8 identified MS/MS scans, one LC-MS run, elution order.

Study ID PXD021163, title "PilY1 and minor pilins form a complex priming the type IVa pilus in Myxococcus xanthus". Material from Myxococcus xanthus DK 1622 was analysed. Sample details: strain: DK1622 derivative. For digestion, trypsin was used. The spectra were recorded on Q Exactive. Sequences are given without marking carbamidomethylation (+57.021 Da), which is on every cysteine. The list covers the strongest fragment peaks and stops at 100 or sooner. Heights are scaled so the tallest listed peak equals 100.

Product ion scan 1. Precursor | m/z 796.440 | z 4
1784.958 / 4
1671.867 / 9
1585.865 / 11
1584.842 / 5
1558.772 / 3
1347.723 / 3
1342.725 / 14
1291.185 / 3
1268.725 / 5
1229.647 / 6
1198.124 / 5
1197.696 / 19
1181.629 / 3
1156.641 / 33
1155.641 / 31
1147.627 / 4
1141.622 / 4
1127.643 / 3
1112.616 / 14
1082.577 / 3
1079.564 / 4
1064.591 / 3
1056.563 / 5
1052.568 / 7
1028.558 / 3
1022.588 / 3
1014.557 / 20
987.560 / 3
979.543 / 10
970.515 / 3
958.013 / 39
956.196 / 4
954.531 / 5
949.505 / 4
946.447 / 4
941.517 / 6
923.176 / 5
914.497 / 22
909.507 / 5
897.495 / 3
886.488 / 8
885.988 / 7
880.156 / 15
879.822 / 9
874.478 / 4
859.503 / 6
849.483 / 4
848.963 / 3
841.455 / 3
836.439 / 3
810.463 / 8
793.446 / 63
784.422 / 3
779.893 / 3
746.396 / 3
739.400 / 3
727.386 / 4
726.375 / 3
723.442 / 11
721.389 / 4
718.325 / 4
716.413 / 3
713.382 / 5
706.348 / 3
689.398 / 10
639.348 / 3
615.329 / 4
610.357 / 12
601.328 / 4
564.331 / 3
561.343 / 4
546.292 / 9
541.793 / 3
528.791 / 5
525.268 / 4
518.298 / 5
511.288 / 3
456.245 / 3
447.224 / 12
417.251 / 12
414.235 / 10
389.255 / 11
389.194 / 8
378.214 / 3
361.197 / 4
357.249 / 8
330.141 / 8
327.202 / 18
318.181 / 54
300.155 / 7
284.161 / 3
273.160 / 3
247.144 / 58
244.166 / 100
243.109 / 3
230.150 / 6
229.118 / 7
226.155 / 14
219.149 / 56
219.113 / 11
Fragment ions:
244.166	y2 +PK
357.249	y3 +I
561.343	y5 +GF
689.398	y7 +GA
859.503	y9 +GI
987.560	y10 +Q
1197.696	y12 +PI
716.413	y14++ +PH
793.446	y16++ +PG
885.988	y18++ +GQ
914.497	y19++ +G
958.013	y20++ +S
1014.557	y21++ +I
1112.616	y23++ +PV
879.822	y27+++
979.543	y30+++ +AVE
1028.558	y31+++ +F
247.144	b2 +VF
318.181	b3 +A
417.251	b4 +V
546.292	b5 +E
1056.563	b10
528.791	b10++
1155.641	b11 +V
1268.725	b12 +I
226.155	y2-H2O
848.963	y17-NH3++
949.505	y20-NH3++
1147.627	y24-NH3++
726.375	b7-H2O
941.517	b9-H2O
219.149	a2
389.255	a4
518.298	a5
1127.643	a11
219.113	internal FA
229.118	internal VE
230.150	internal TK
243.109	internal GGQ
284.161	internal SPV
300.155	internal AVE
327.202	internal PTK
330.141	internal SGGQ
389.194	internal PGPH
414.235	internal PTKS
447.224	internal FAVE
456.245	internal EPTK
511.288	internal PTKSP
610.357	internal PTKSPV
880.156	y27+++ 13C
886.488	y18++ 13C
1156.641	b11 13C
ID: VFAVEPTKSPVISGGQPGPHPIQGIGAGFIPK
Confidence in the match: 99%
Other candidates: none in contention

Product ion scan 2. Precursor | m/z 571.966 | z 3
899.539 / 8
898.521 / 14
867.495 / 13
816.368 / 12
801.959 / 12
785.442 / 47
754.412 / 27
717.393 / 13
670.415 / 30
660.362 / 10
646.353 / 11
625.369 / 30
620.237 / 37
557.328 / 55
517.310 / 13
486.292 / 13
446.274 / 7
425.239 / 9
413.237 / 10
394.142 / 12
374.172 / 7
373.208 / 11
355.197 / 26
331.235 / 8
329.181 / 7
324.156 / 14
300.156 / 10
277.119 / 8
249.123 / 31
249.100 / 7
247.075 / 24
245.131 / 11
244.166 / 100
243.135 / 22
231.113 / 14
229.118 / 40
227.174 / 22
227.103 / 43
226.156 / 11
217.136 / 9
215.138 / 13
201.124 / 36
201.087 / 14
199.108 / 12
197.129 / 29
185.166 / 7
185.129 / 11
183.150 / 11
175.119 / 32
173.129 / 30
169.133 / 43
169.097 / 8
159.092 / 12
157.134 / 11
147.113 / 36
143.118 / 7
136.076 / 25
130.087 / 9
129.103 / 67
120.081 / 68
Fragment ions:
147.113	y1 +K
244.166	y2 +P
373.208	y3 +E
486.292	y4 +I
557.328	y5 +A
670.415	y6 +I
785.442	y7 +D
898.521	y8 +I
247.075	b2 +MD
394.142	b3 +F
620.237	b5 +PE
816.368	b7 +PV
129.103	y1-H2O
130.087	y1-NH3
226.156	y2-H2O
355.197	y3-H2O
300.156	internal DIA
324.156	internal PEP
374.172	internal FPE
413.237	internal IDIA
425.239	internal PVID
120.081	F immonium
ID: MDFPEPVIDIAIEPK
Confidence in the match: 99%
Other candidates: none in contention

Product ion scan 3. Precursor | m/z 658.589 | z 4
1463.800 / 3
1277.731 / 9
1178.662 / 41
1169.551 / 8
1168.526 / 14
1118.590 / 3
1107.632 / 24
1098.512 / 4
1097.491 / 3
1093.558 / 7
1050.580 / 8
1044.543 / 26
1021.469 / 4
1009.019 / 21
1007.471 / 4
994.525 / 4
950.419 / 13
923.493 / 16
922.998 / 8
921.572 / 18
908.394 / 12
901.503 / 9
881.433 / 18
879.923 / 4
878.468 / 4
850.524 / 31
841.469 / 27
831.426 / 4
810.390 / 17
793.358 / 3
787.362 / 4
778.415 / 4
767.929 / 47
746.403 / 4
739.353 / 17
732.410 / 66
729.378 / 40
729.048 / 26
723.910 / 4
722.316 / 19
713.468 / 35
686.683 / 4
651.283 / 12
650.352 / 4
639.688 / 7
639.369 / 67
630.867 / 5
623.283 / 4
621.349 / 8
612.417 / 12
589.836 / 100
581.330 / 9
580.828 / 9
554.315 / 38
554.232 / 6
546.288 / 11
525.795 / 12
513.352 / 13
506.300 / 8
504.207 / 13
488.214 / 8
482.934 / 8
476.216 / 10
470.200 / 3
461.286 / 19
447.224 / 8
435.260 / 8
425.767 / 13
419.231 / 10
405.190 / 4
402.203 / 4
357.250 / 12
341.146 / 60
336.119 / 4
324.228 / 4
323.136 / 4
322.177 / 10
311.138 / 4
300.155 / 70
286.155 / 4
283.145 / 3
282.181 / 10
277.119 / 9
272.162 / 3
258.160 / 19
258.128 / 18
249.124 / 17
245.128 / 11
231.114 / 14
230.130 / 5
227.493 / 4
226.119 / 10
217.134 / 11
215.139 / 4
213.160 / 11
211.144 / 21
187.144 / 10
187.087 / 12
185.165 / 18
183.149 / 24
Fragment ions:
357.250	y3 +PIK
513.352	y4 +R
612.417	y5 +V
713.468	y6 +T
850.524	y7 +H
425.767	y7++
921.572	y8 +A
461.286	y8++
1107.632	y10 +GE
554.315	y10++
1178.662	y11 +A
589.836	y11++
1277.731	y12 +V
639.369	y12++
1463.800	y13 +W
732.410	y13++
767.929	y14++ +A
841.469	y15++ +F
922.998	y16++ +Y
1009.019	y18++ +GD
1044.543	y19++ +A
729.048	y20+++ +P
300.155	b3 +GLE
447.224	b4 +F
787.362	b8
950.419	b9 +Y
1097.491	b10 +F
1168.526	b11 +A
580.828	y11-H2O++
581.330	y11-NH3++
272.162	a3
419.231	a4
183.149	internal PI-CO
211.144	internal PI
217.134	internal FP-CO
226.119	internal PAG
245.128	internal FP
249.124	internal EF-CO
258.160	internal WV-CO
277.119	internal EF
283.145	internal YF-CO
286.155	internal WV
311.138	internal YF
336.119	internal GDY
341.146	internal PAGD
405.190	internal FAW
504.207	internal PAGDY
651.283	internal PAGDYF
729.378	y20+++ 13C
923.493	y16++ 13C
ID: GLEFPAGDYFAWVAGEAHTVRPIK
Confidence in the match: 99%
Other candidates: none in contention

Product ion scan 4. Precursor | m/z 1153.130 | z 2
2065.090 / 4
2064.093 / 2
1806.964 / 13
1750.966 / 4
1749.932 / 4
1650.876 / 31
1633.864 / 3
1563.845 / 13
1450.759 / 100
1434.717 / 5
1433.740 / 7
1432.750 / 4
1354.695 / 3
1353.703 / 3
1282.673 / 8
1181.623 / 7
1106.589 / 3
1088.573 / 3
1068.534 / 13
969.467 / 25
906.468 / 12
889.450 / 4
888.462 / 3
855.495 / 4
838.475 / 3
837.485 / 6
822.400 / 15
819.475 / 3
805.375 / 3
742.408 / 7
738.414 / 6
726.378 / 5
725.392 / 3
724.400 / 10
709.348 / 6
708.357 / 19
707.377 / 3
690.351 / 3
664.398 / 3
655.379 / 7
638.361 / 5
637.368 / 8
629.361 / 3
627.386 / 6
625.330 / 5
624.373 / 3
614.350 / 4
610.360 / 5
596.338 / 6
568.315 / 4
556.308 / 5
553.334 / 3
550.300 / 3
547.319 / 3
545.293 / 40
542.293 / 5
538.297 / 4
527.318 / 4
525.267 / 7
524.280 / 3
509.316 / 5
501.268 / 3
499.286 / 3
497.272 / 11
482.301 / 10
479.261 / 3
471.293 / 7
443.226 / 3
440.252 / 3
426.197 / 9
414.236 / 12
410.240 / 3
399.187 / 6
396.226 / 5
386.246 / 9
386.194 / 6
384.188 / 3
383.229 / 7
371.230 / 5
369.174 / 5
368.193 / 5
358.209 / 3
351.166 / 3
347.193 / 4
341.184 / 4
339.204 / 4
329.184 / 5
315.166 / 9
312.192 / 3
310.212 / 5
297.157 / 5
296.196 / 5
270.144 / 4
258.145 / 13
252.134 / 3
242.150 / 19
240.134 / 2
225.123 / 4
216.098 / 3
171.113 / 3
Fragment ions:
347.193	y3 +AEK
545.293	y5 +PT
708.357	y6 +Y
822.400	y7 +N
969.467	y8 +F
1068.534	y9 +V
1181.623	y10 +L
1282.673	y11 +T
1353.703	y12 +A
1450.759	y13 +P
1563.845	y14 +L
1650.876	y15 +S
1749.932	y16 +V
1806.964	y17 +G
2064.093	y20 +SGL
242.150	b2 +LQ
329.184	b3 +S
499.286	b5 +GL
556.308	b6 +G
655.379	b7 +V
742.408	b8 +S
855.495	b9 +L
258.145	y2-H2O
690.351	y6-H2O
805.375	y7-NH3
1432.750	y13-H2O
1433.740	y13-NH3
1633.864	y15-NH3
225.123	b2-NH3
368.193	b4-H2O
369.174	b4-NH3
538.297	b6-H2O
637.368	b7-H2O
724.400	b8-H2O
837.485	b9-H2O
838.475	b9-NH3
471.293	a5
627.386	a7
171.113	internal GL
216.098	internal QS
252.134	internal PAT-H2O
270.144	internal PAT
315.166	internal SGLG
383.229	internal LPAT
399.187	internal PTAE
482.301	internal PATLV
1354.695	y12 13C
2065.090	y20 13C
ID: LQSGLGVSLPATLVFNYPTAEK
Confidence in the match: 99%
Other candidates: none in contention

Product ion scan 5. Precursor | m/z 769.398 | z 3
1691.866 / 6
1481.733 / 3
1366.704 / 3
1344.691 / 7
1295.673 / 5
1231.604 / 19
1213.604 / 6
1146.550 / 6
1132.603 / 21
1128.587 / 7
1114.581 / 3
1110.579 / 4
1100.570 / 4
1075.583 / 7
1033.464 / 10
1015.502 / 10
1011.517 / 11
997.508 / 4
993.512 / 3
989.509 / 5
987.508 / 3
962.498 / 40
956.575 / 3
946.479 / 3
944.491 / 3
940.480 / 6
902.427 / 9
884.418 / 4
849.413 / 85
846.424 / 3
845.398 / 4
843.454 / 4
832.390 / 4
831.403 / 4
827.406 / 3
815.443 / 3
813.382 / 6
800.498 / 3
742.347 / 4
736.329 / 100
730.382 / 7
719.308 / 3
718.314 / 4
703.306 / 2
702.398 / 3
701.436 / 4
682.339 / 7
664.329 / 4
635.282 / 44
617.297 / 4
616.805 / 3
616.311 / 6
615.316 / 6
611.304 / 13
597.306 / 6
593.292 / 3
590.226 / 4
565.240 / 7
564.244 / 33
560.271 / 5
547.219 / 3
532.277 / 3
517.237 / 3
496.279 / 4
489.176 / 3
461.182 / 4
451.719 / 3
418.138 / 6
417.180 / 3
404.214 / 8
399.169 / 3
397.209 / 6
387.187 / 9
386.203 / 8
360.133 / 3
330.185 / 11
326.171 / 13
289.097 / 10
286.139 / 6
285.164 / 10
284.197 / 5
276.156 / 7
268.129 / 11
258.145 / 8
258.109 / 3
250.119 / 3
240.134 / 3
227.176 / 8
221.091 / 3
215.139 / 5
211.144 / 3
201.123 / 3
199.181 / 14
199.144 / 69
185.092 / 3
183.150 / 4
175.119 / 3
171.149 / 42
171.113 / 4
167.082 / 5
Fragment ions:
276.156	y2 +EK
404.214	y3 +Q
564.244	y4 +C
635.282	y5 +A
736.329	y6 +T
849.413	y7 +I
962.498	y8 +L
1075.583	y9 +L
1132.603	y10 +G
1295.673	y11 +Y
1366.704	y12 +A
1481.733	y13 +D
1691.866	y15 +PL
199.144	b2 +VV
330.185	b3 +M
615.316	b6 +PST
940.480	b9 +PLD
1011.517	b10 +A
1231.604	b12 +YG
1344.691	b13 +L
258.145	y2-H2O
386.203	y3-H2O
387.187	y3-NH3
547.219	y4-NH3
718.314	y6-H2O
719.308	y6-NH3
831.403	y7-H2O
832.390	y7-NH3
944.491	y8-H2O
597.306	b6-H2O
993.512	b10-H2O
171.149	a2
167.082	internal PS-H2O
171.113	internal GL
183.150	internal PL-CO
185.092	internal PS
199.181	internal LL-CO
211.144	internal PL
215.139	internal IT
221.091	internal YG
227.176	internal LL
258.109	internal QE
268.129	internal PST-H2O
284.197	internal GLL
286.139	internal PST
289.097	internal CQ
326.171	internal PLD
360.133	internal ACQ
397.209	internal PLDA
417.180	internal MPST
418.138	internal CQE
461.182	internal TACQ
489.176	internal ACQE
496.279	internal PSTPL
560.271	internal PLDAY
611.304	internal PSTPLD
617.297	internal PLDAYG
ID: VVMPSTPLDAYGLLITACQEK
Confidence in the match: 99%
Other candidates: none in contention

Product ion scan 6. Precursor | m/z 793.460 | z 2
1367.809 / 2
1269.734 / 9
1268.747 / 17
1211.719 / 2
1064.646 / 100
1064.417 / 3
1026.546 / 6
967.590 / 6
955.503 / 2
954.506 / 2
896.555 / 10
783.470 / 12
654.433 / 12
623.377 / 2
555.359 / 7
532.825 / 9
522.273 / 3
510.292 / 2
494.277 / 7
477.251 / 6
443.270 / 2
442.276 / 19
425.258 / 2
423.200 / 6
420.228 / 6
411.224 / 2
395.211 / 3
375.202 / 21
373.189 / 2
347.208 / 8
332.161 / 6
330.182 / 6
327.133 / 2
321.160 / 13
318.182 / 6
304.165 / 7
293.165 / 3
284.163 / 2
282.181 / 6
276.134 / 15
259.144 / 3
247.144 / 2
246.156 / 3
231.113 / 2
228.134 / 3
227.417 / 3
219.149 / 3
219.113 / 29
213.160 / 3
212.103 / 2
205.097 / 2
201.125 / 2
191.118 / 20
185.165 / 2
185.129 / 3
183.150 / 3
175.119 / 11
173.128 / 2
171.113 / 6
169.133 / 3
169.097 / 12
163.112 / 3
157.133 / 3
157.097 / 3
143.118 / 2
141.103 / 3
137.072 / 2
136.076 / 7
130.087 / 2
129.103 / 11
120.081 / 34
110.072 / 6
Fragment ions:
175.119	y1 +R
442.276	y4 +PGL
555.359	y5 +L
654.433	y6 +V
783.470	y7 +E
896.555	y8 +L
967.590	y9 +A
1064.646	y10 +P
532.825	y10++
1211.719	y11 +F
1268.747	y12 +G
1367.809	y13 +V
219.113	b2 +AF
318.182	b3 +V
375.202	b4 +G
522.273	b5 +F
425.258	y4-NH3
191.118	a2
347.208	a4
494.277	a5
129.103	internal VG-CO
141.103	internal PA-CO
143.118	internal GL-CO
157.097	internal VG
157.133	internal AL-CO
169.097	internal PA
171.113	internal GL
185.129	internal AL
185.165	internal VL-CO
205.097	internal GF
213.160	internal VL
219.149	internal FV-CO
247.144	internal FV
282.181	internal PAL
304.165	internal FVG
373.189	internal GFPA
411.224	internal PALE
510.292	internal PALEV
623.377	internal PALEVL
120.081	F immonium
ID: AFVGFPALEVLPGLR
Confidence in the match: 99%
Other candidates: none in contention

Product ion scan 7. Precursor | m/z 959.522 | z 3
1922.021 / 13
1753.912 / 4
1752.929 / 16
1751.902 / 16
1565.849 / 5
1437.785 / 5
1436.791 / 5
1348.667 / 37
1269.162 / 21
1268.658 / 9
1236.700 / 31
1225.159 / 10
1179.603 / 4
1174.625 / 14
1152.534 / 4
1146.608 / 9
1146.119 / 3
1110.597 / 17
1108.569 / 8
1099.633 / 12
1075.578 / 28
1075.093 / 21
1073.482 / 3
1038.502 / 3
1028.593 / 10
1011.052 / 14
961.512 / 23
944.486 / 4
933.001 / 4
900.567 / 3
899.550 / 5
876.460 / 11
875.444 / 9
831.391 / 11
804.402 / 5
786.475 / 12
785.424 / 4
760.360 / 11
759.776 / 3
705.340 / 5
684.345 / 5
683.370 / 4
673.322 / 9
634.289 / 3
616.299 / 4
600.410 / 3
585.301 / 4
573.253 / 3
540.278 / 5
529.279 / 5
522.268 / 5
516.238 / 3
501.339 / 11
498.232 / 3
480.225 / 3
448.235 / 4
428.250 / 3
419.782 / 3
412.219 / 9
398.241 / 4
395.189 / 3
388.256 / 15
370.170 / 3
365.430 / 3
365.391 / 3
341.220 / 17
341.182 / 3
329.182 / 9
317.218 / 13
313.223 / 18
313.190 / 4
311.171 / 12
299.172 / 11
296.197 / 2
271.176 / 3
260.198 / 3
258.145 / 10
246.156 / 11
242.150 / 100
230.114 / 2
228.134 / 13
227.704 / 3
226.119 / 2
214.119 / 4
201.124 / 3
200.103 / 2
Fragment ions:
260.198	y2 +LK
317.218	y3 +G
388.256	y4 +A
501.339	y5 +L
600.410	y6 +V
786.475	y8 +GE
899.550	y9 +L
1028.593	y10 +E
1099.633	y11 +A
1236.700	y12 +H
1436.791	y14 +SI
1565.849	y15 +E
1751.902	y17 +GE
876.460	y17++
933.001	y18++ +L
1922.021	y19 +G
961.512	y19++
1011.052	y20++ +V
1075.093	y22++ +GA
1110.597	y23++ +A
1146.119	y24++ +A
1174.625	y25++ +G
1225.159	y26++ +T
1268.658	y27++ +S
242.150	b3 +GLA
341.220	b4 +V
428.250	b5 +S
785.424	b10
1179.603	b26-H2O++
313.223	a4
200.103	internal GAA
201.124	internal SI
228.134	internal GAV
230.114	internal TGA
258.145	internal AVS
299.172	internal AGAV
1269.162	y27++ 13C
1437.785	y14 13C
ID: GLAVSTGAAGAVGLGEESIHAELGEVLAGLK
Confidence in the match: 99%
Other candidates: none in contention

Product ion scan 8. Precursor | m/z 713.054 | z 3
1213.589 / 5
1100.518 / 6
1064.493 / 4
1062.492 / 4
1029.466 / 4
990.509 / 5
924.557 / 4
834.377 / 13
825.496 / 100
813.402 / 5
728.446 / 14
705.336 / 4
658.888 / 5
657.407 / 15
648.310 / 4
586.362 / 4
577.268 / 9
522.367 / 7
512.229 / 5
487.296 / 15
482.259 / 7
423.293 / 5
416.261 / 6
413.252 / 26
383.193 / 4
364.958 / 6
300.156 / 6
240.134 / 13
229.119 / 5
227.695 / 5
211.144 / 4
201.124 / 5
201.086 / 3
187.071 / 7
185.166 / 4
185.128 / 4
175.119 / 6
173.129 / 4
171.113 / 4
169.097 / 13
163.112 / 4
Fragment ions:
175.119	y1 +R
416.261	y4 +ALG
487.296	y5 +A
586.362	y6 +V
657.407	y7 +A
728.446	y8 +A
825.496	y9 +P
413.252	y9++
924.557	y10 +V
187.071	b2 +AD
300.156	b3 +L
1029.466	b10
1100.518	b11 +A
1213.589	b12 +L
383.193	b4-H2O
482.259	b5-H2O
169.097	internal PA
171.113	internal AV
173.129	internal TV-CO
185.128	internal AL
201.086	internal EA
201.124	internal TV
229.119	internal DL
240.134	internal PAA
ID: ADLTVEADVDALVPAAVAALGR
Confidence in the match: 99%
Other candidates: none in contention